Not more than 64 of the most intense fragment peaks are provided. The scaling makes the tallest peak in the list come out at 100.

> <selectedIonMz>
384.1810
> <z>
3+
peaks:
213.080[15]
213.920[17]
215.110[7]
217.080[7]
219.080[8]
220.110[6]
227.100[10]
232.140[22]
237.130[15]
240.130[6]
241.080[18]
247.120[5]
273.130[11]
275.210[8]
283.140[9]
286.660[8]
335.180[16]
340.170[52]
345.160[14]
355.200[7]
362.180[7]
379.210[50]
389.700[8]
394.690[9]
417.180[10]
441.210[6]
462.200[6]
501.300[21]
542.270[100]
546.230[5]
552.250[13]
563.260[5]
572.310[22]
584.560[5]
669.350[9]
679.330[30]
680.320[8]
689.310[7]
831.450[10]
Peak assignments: {"y2 +GR": 232.140, "y3 +F": 379.210, "y4 +Y": 542.270, "y5 +H": 679.330, "y5²⁺": 340.170, "y6²⁺ +V": 389.700, "y2-NH3": 215.110, "y3-NH3": 362.180, "b2-H2O": 241.080}
Suggested sequence: EENVHYFGR - very high
Modifications: none | Molecular formula: C51H71N15O16 | Calculated monoisotopic mass: 1149.5203 Da | Mass error: +0.7 ppm | Measured neutral mass: 1149.521 Da | Stretches of unproven order: E1-N3, G8-R9

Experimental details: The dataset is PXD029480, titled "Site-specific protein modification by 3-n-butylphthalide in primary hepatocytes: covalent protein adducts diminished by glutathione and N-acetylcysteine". The sample comes from Rattus norvegicus. Primary rat hepatocyte proteins digested and analysed by LC-MS/MS on a Q Exactive HF-X to identify 3-OH-NBP-modified Cys, Lys and Ser sites. Digestion enzyme: trypsin. Measured on Q Exactive HF-X.